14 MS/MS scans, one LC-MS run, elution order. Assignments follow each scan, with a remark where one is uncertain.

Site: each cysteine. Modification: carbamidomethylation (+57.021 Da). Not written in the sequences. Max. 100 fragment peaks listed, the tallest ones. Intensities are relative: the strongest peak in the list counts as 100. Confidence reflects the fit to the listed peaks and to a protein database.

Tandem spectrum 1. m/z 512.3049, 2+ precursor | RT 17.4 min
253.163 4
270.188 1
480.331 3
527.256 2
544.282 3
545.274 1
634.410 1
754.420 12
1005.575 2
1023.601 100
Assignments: 253.163 (b2-NH3); 270.188 (b2); 480.331 (b4); 527.256 (y5-NH3); 544.282 (y5); 634.410 (b6); 754.420 (y7); 1023.601 (prec)
Candidate sequences:
1) LRPIPGQSR (high)
Share of listed intensity explained: 98%; Backbone bonds with an ion: 3 of 8; Specificity: one end was not made by the enzyme

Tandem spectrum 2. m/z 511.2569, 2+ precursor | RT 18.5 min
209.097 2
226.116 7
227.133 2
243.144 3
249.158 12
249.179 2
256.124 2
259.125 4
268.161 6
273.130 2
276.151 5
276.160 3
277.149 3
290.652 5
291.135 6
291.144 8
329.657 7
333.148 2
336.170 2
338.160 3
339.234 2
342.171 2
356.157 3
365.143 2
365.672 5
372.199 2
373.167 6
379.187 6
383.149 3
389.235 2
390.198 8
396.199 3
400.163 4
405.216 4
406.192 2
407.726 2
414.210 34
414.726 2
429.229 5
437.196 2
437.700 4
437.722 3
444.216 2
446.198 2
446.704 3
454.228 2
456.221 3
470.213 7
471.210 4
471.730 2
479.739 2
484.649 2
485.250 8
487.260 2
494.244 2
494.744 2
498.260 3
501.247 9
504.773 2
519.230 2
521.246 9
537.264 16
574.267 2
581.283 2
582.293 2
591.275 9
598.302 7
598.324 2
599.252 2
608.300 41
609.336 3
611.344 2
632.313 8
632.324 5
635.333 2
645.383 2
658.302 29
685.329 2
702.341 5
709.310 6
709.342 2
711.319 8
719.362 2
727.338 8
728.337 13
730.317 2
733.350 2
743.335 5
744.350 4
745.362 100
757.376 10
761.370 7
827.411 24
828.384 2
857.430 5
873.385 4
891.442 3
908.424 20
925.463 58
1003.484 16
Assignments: 243.144 (int NK); 249.158 (a2); 259.125 (y2-NH3); 276.151 (y2); 373.167 (y3-NH3); 390.198 (y3); 396.199 (b3-H2O); 414.210 (b3); 446.198 (y7-NH3++); 470.213 (int HAFN); 485.250 (b4); 519.230 (int YHAF); 537.264 (y4); 591.275 (y5-NH3); 608.300 (y5); 632.324 (b5); 727.338 (y6-H2O); 728.337 (b6-H2O); 745.362 (y6); 857.430 (b7-NH3); 908.424 (y7)
Candidate sequences:
1) LYHAFNKE (very high)
Share of listed intensity explained: 45%; Backbone bonds with an ion: 6 of 7; Specificity: one end was not made by the enzyme

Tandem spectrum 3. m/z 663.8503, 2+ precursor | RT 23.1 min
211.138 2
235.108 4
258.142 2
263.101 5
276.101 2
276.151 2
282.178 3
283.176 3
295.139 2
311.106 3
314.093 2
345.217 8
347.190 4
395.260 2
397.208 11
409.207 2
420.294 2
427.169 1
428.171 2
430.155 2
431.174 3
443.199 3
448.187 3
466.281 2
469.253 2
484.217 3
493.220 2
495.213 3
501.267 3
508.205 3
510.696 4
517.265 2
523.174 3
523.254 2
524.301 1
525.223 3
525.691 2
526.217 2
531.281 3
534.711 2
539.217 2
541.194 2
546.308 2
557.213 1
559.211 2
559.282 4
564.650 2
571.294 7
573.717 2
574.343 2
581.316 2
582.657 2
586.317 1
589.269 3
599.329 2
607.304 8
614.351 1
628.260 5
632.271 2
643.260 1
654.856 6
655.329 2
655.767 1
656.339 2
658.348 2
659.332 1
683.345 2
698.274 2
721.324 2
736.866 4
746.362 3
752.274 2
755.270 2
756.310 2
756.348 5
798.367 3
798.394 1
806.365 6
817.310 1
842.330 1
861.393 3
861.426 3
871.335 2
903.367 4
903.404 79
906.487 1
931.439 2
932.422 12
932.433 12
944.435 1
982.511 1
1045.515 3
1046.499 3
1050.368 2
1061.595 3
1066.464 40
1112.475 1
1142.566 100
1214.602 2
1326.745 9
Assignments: 282.178 (b3); 345.217 (y3); 395.260 (b4); 397.208 (int PLAD); 523.254 (y10++); 531.281 (y5); 607.304 (y12++); 654.856 (prec-H2O++); 655.329 (prec-NH3++); 659.332 (y6); 746.362 (y7); 861.393 (y8); 932.433 (y9); 1045.515 (y10); 1142.566 (y11)
Candidate sequences:
1) IAPLADSQAN(deam)PTK (moderate)
2) IAPLADSQ(deam)ANPTK (very low)

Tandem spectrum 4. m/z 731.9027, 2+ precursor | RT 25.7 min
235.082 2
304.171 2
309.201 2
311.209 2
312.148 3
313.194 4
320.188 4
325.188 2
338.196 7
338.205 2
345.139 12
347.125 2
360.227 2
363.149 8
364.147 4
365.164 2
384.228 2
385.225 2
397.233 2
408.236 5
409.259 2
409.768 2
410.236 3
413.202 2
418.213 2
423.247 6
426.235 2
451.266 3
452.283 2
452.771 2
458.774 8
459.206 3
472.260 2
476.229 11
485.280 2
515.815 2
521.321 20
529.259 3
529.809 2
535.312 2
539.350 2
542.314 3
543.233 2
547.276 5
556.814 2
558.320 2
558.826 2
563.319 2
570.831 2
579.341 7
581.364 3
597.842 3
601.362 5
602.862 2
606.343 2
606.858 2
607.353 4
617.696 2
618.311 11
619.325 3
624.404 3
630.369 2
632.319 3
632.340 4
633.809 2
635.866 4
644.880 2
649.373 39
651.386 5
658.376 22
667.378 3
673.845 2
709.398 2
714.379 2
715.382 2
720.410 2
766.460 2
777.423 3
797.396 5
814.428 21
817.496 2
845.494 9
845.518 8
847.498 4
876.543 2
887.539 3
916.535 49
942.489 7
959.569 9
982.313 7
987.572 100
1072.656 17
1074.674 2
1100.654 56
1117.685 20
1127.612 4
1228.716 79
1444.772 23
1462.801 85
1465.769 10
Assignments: 309.201 (a3); 325.188 (int QPV); 345.139 (y3-H2O); 363.149 (y3); 408.236 (b4); 410.236 (int AIQP); 423.247 (b8++); 452.283 (int PVAAL); 458.774 (b9++); 459.206 (y4-NH3); 476.229 (y4); 485.280 (b10-H2O++); 521.321 (b5); 529.259 (y5-H2O); 542.314 (b11-NH3++); 547.276 (y5); 606.343 (b12-NH3++); 618.311 (y6); 632.340 (y12++); 649.373 (b6); 658.376 (b13++); 797.396 (y8-NH3); 814.428 (y8); 845.494 (b8); 916.535 (b9); 942.489 (y9); 987.572 (b10); 1072.656 (a11); 1100.654 (b11); 1228.716 (b12); 1462.801 (prec)
Candidate sequences:
1) KAHAIQPVAALQSE (very high)
Share of listed intensity explained: 72%; Backbone bonds with an ion: 10 of 13; Specificity: one end was not made by the enzyme

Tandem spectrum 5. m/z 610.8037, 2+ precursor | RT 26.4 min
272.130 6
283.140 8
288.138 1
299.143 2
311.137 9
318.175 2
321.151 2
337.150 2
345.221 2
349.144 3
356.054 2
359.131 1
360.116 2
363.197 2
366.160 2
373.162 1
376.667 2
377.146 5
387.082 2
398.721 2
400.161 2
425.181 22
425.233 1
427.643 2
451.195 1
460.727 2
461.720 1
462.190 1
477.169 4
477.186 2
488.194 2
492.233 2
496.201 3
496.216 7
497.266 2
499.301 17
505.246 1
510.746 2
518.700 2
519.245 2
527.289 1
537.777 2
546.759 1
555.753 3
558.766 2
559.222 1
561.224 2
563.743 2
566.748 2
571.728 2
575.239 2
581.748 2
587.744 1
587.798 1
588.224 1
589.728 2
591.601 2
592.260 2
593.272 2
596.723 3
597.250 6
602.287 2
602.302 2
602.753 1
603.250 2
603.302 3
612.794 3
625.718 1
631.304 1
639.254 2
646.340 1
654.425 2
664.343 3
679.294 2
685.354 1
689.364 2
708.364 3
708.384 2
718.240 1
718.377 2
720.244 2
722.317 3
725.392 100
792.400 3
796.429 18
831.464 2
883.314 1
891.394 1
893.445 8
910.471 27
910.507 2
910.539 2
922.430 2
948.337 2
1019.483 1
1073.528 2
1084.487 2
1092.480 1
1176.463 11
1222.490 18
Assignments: 283.140 (a2); 311.137 (b2); 363.197 (y6++); 398.721 (y7++); 425.181 (b3); 496.216 (b4); 499.301 (y4); 593.272 (b5); 602.287 (prec-NH3++); 708.364 (y6-NH3); 722.317 (b6); 725.392 (y6); 796.429 (y7); 893.445 (y8-NH3); 910.471 (y8); 1073.528 (y9)
Candidate sequences:
1) FYNAPEPLNR (very high)
Share of listed intensity explained: 55%; Backbone bonds with an ion: 6 of 9; Specificity: one end was not made by the enzyme

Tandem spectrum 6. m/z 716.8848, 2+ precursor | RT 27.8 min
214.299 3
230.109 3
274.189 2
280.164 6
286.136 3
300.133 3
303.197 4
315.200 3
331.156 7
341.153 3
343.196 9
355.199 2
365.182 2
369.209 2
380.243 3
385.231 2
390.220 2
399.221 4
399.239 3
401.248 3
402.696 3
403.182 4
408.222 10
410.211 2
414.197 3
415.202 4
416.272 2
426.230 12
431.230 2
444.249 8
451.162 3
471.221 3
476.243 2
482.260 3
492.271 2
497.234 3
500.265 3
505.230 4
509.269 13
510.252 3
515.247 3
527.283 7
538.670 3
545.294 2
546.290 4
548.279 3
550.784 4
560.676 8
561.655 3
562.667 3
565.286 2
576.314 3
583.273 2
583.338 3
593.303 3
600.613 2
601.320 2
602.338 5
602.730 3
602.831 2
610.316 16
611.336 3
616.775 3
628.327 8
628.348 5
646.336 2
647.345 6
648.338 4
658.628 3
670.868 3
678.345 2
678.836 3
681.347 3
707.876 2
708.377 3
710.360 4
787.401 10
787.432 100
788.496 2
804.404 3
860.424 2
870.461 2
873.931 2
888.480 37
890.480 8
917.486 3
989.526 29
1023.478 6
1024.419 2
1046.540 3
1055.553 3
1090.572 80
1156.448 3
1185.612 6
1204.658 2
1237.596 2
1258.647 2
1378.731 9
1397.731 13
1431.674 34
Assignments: 230.109 (b3); 274.189 (y2); 343.196 (b4); 399.221 (int PTIS); 426.230 (b5-H2O); 444.249 (b5); 476.243 (y4); 527.283 (b6-H2O); 545.294 (b6); 602.338 (y11++); 628.327 (b7-H2O); 646.336 (b7); 707.876 (prec-H2O++); 708.377 (prec-NH3++); 787.432 (y7); 870.461 (y8-H2O); 888.480 (y8); 989.526 (y9); 1090.572 (y10); 1258.647 (b13)
Candidate sequences:
1) TGAITTTPTISDVR (very high)
Share of listed intensity explained: 49%; Backbone bonds with an ion: 8 of 13; Specificity: one end was not made by the enzyme

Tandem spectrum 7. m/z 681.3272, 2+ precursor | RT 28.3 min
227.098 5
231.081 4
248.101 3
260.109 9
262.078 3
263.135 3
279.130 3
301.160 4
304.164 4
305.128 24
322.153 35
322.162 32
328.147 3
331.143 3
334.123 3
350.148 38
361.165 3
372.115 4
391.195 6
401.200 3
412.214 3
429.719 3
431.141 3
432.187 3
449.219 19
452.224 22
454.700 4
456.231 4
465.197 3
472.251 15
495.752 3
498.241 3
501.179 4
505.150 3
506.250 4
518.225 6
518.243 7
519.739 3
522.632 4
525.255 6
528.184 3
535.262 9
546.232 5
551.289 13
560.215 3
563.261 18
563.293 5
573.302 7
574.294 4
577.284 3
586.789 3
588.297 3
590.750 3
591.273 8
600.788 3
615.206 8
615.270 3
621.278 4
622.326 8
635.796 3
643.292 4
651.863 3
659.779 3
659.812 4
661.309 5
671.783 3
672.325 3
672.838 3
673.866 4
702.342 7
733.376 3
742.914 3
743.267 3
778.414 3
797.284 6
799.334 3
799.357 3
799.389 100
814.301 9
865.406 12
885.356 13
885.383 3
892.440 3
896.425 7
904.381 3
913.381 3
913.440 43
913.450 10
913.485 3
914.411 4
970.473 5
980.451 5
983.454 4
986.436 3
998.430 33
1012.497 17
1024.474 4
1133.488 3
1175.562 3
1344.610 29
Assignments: 304.164 (y2); 322.153 (a2); 350.148 (b2); 391.195 (y7-H2O++); 449.219 (b3); 472.251 (y4); 498.241 (y9-NH3++); 546.232 (b4-NH3); 563.261 (b4); 573.302 (y5); 588.297 (y10++); 643.292 (b5-NH3); 672.325 (prec-H2O++); 702.342 (y6); 799.389 (y7); 896.425 (y8-NH3); 913.440 (y8); 1012.497 (y9); 1175.562 (y10)
Candidate sequences:
1) WYVNPETPAER (very high)
Share of listed intensity explained: 41%; Backbone bonds with an ion: 8 of 10; Specificity: one end was not made by the enzyme

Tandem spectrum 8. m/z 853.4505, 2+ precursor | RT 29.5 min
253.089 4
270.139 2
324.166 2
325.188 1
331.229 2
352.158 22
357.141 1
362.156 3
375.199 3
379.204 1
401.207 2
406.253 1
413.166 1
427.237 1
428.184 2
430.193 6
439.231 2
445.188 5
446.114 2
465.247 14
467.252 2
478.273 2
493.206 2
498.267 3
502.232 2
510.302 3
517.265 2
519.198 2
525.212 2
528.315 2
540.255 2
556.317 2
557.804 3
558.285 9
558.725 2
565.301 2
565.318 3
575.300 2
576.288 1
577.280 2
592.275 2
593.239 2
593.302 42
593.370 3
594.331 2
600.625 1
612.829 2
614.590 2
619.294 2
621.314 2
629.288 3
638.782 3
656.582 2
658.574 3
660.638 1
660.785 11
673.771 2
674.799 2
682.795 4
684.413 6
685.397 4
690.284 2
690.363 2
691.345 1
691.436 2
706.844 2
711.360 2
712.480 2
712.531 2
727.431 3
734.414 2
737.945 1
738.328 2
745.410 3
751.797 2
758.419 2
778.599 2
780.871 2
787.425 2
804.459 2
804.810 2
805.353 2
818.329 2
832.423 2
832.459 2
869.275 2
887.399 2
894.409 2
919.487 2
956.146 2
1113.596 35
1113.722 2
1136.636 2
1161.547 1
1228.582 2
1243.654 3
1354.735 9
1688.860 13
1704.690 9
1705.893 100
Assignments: 253.089 (b2); 324.166 (a3); 352.158 (b3); 413.166 (y4-NH3); 430.193 (y4); 465.247 (b4); 478.273 (int HVLQ); 558.285 (y5); 575.300 (b5-H2O); 576.288 (b5-NH3); 593.302 (b5); 690.363 (b6); 787.425 (b7); 919.487 (y8); 1113.596 (y10); 1354.735 (y12); 1705.893 (prec)
Candidate sequences:
1) DHVLQPPYVVKPNAE (very high)
Share of listed intensity explained: 56%; Backbone bonds with an ion: 8 of 14; Specificity: one end was not made by the enzyme

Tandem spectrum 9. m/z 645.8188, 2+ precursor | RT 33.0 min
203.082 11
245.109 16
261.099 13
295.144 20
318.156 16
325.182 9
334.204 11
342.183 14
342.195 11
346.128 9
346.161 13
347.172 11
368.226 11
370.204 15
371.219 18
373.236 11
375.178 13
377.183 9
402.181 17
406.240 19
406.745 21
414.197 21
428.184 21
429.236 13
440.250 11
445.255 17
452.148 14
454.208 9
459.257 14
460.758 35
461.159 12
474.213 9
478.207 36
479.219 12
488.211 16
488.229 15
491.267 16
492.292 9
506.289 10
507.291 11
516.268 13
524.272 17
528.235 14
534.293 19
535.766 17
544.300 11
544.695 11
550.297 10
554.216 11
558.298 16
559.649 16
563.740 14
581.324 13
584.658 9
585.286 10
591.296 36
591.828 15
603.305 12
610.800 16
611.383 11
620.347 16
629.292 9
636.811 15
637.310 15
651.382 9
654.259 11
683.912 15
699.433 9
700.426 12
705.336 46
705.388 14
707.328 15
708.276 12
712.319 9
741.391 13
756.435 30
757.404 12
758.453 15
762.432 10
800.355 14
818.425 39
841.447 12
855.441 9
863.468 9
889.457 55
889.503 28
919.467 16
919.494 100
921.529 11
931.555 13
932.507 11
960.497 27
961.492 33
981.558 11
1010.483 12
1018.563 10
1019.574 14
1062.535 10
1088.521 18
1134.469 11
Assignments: 203.082 (b2); 402.181 (b4); 478.207 (y4); 535.766 (y10-H2O++); 591.296 (y5); 636.811 (prec-H2O++); 637.310 (prec-NH3++); 705.336 (y6); 818.425 (y7); 889.457 (y8); 960.497 (y9)
Candidate sequences:
1) AMQAALNLGMDR (very high)
Share of listed intensity explained: 19%; Backbone bonds with an ion: 7 of 11; Specificity: one end was not made by the enzyme

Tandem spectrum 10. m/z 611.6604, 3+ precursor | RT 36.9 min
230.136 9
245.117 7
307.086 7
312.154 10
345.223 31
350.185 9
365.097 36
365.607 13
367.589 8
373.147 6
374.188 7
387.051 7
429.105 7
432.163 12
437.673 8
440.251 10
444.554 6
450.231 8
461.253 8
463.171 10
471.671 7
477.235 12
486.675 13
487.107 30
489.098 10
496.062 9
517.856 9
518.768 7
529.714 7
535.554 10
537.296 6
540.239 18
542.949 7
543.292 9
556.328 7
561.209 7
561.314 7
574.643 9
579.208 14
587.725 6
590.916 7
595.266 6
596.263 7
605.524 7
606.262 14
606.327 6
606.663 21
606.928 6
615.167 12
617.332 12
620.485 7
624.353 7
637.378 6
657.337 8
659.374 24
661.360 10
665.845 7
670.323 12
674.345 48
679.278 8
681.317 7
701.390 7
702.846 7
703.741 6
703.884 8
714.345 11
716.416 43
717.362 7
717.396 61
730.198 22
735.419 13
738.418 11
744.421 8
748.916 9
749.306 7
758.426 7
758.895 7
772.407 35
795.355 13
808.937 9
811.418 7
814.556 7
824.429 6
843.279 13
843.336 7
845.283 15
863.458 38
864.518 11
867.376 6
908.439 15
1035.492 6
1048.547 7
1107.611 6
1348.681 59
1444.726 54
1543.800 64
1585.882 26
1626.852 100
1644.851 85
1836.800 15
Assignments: 312.154 (int PVD); 440.251 (int KPVD); 518.768 (b9++); 674.345 (b12++); 681.317 (b6); 772.407 (b14++); 795.355 (b7); 908.439 (b8); 1444.726 (b13); 1543.800 (b14); 1626.852 (b15-H2O); 1644.851 (b15)
Candidate sequences:
1) THWNAANIKPVDPVTLG (high)
Share of listed intensity explained: 30%; Backbone bonds with an ion: 8 of 16; Specificity: one end was not made by the enzyme

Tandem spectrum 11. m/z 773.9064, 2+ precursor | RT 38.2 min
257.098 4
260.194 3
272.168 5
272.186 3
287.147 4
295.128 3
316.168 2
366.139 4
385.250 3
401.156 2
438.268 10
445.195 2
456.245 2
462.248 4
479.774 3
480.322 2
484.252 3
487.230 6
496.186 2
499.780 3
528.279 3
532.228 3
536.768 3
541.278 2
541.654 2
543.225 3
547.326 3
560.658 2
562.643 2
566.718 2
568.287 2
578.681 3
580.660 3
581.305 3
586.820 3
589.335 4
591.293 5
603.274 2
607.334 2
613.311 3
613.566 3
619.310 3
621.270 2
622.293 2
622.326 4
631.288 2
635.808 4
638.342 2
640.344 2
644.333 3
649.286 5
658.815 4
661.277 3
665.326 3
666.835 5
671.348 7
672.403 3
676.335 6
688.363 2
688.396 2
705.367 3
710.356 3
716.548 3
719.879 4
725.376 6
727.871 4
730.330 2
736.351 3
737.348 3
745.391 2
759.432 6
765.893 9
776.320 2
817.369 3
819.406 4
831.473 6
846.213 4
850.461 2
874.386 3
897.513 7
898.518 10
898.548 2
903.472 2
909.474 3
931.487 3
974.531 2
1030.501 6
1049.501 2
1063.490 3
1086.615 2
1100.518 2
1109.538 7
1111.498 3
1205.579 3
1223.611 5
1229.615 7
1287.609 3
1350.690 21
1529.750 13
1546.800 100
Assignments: 272.168 (y2); 385.250 (y3); 438.268 (b4); 622.326 (b6-NH3); 666.835 (y11-H2O++); 725.376 (y12++); 745.391 (y6); 903.472 (b8); 1063.490 (b9); 1109.538 (y9); 1205.579 (y10-NH3); 1350.690 (y11); 1546.800 (prec)
Candidate sequences:
1) PVQLSNYTCVIPR (moderate)

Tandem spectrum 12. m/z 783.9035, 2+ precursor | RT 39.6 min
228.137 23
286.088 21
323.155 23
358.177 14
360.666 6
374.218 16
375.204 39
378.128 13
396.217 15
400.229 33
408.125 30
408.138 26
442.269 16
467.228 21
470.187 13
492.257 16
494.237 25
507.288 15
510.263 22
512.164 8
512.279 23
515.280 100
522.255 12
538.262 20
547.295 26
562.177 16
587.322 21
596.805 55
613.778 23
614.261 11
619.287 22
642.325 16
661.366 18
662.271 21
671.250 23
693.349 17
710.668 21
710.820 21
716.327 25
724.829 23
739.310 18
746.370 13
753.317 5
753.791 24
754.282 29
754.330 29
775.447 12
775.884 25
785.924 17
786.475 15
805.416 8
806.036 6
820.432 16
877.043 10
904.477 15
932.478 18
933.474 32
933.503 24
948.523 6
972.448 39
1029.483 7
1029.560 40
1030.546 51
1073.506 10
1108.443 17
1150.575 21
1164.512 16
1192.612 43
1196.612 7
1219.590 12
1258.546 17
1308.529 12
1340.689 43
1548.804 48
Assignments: 228.137 (b2); 358.177 (b3-NH3); 375.204 (b3); 400.229 (y3); 515.280 (y9++); 538.262 (b4); 547.295 (y4); 596.805 (y10++); 805.416 (b7); 932.478 (y8); 933.474 (b8); 1029.560 (y9); 1150.575 (b10-NH3); 1192.612 (y10)
Candidate sequences:
1) QVFYPGLQSFPQR (very high)
Share of listed intensity explained: 29%; Backbone bonds with an ion: 8 of 12; Specificity: one end was not made by the enzyme

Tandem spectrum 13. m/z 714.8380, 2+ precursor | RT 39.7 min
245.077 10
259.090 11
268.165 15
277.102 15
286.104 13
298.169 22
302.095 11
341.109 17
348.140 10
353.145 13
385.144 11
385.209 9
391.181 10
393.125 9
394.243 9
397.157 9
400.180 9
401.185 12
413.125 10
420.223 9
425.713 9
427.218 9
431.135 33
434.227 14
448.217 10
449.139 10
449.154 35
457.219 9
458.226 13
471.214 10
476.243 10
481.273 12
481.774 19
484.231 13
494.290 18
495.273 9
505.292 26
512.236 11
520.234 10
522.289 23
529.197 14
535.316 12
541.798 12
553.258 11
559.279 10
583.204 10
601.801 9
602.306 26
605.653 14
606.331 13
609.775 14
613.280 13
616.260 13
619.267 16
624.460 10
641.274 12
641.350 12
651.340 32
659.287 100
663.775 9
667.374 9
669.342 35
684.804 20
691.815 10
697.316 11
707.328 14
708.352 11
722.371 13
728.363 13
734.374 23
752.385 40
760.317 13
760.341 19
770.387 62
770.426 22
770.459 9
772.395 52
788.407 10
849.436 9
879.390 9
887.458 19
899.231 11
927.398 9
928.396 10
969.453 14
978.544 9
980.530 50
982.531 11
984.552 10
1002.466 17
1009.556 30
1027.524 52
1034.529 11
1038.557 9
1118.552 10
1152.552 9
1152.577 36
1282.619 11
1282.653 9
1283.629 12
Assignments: 259.090 (y2-H2O); 268.165 (int PIG); 277.102 (y2); 427.218 (b4); 431.135 (y4-H2O); 449.154 (y4); 512.236 (int PIGDE); 522.289 (b5-H2O); 641.274 (y6-H2O); 641.350 (a6); 651.340 (b6-H2O); 659.287 (y6); 669.342 (b6); 752.385 (b7-H2O); 760.341 (y7); 770.387 (b7); 849.436 (b8-H2O); 980.530 (b9); 1002.466 (y9); 1152.577 (b11)
Candidate sequences:
1) EPISLETPIGDEE (moderate)

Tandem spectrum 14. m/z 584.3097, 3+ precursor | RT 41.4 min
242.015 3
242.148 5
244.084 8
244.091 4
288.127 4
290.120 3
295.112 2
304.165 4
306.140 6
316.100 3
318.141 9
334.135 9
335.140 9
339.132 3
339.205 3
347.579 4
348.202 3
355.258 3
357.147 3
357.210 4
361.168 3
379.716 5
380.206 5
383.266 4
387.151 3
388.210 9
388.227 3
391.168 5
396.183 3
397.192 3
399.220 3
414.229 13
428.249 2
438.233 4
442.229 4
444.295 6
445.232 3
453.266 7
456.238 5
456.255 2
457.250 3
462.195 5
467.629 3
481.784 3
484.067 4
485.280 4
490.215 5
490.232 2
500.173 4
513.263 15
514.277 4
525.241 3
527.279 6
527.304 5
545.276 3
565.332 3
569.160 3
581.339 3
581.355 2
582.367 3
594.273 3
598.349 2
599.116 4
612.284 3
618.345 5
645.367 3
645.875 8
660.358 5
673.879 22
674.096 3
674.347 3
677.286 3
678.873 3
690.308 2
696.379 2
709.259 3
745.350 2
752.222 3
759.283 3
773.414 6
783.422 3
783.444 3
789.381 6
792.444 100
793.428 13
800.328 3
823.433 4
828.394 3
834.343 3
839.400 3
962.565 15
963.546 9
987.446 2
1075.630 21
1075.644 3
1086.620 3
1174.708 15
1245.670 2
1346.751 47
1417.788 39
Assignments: 244.091 (int AGD); 306.140 (a3); 334.135 (b3); 348.202 (y6++); 383.266 (int VIGI); 388.210 (y7-NH3++); 444.295 (y4); 453.266 (y8++); 462.195 (b5); 481.784 (y9++); 581.355 (y5); 645.367 (y12++); 673.879 (y13++); 789.381 (b8); 792.444 (y7); 828.394 (b9-H2O); 962.565 (y9); 1075.644 (y10); 1174.708 (y11); 1346.751 (y13); 1417.788 (y14)
Candidate sequences:
1) DAFAGDVIGIPNHGVLR (very high)
Share of listed intensity explained: 48%; Backbone bonds with an ion: 11 of 16; Specificity: one end was not made by the enzyme

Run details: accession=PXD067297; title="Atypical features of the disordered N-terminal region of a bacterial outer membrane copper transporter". Sample origin: Caulobacter vibrioides NA1000. Sample conditions: strain: NA1000; medium: PYE. Enzyme used for proteolysis: trypsin. Measurements were performed with timsTOF Pro as the instrument.